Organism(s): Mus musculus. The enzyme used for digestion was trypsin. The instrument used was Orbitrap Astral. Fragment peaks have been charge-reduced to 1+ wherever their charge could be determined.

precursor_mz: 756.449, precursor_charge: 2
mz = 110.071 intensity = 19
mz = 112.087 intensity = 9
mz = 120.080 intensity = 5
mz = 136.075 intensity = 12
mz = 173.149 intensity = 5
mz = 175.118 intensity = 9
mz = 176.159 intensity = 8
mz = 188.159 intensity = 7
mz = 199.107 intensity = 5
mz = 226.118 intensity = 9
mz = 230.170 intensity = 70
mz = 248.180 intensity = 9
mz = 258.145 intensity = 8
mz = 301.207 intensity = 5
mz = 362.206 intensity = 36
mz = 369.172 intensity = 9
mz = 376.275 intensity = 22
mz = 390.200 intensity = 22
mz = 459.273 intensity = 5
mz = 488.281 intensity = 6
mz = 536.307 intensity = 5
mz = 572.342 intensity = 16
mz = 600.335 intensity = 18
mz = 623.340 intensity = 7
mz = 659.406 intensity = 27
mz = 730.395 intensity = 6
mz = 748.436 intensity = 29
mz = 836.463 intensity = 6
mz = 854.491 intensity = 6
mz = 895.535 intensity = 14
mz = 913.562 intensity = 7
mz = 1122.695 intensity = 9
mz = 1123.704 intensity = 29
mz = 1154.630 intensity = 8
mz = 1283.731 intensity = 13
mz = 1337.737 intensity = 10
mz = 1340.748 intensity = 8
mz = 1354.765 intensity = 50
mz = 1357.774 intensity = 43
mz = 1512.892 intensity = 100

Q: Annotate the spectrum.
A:
mz,ion
376.275,y1 +K(tmt)
659.406,y3 +PW
1122.695,y7
390.200,b1 +(tmt)-C(cam)
600.335,b3 +PL
895.535,y5-NH3
836.463,b5-NH3
362.206,a1
572.342,a3
112.087,imm(R-NH3)
230.170,tag ion

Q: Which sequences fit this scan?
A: (tmt)-C(cam)PLPRPWK(tmt) - high

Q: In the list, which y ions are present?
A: y1, y3 and y7.

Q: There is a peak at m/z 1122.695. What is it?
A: Identity of m/z 1122.695: y7 - the last 7 residues (PLPRPWK), charge 1+.

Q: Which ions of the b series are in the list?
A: b1 and b3.